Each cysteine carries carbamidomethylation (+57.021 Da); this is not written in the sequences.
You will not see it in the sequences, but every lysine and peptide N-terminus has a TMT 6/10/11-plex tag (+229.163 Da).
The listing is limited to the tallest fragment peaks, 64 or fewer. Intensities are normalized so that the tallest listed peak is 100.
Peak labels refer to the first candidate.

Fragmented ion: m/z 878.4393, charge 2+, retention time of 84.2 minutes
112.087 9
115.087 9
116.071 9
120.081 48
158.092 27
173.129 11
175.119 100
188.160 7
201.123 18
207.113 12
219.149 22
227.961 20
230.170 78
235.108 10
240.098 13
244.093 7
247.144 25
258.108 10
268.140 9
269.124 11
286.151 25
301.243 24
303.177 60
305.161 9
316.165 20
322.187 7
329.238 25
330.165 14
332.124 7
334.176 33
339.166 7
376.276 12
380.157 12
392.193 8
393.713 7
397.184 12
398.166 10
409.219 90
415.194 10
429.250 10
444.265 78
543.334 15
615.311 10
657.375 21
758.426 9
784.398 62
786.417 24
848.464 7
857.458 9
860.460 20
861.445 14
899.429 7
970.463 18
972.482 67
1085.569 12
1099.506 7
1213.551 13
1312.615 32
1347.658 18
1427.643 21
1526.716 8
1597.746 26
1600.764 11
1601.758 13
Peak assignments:
mz,ion
112.087,R-17 immonium
120.081,F immonium
158.092,y1-17
175.119,y1
207.113,internal-SF-28
230.170,intact tag
235.108,internal-SF
244.093,internal-NE
301.243,a1
305.161,y2-17
322.187,y2
329.238,b1
392.193,y3-17
409.219,y3
444.265,b2
543.334,b3
657.375,b4
758.426,a5
784.398,y6
786.417,b5
857.458,b6
899.429,y7
970.463,y8
972.482,b7
1085.569,b8
1099.506,y9
1213.551,y10
1312.615,y11
1347.658,b10
1427.643,y12
ID: VDVNEADLFDSFR (99%)
Modifications: only the fixed ones
Calculated mass: 1754.8678 Da
Mass error: -2.1 ppm
Share of listed intensity explained: 63%
From protein: RNA cytidine acetyltransferase (l(1)G0020, Q9W3C1)
Protein positions: 82-94
Measured neutral mass: 1754.864 Da
Residues whose order the peaks leave open: F9-D10

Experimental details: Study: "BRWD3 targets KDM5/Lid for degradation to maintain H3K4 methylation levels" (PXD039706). The sample was prepared from Drosophila melanogaster. Recorded for this sample: material: embryos; time: 18-24 h after egg laying; extract: anti-HA immunoprecipitation; mixed conditions: BRWD3-HA IP and Oregon-R control IP, 3 replicates each. The sample was digested using trypsin. How were the spectra acquired? On Orbitrap Fusion, using HCD.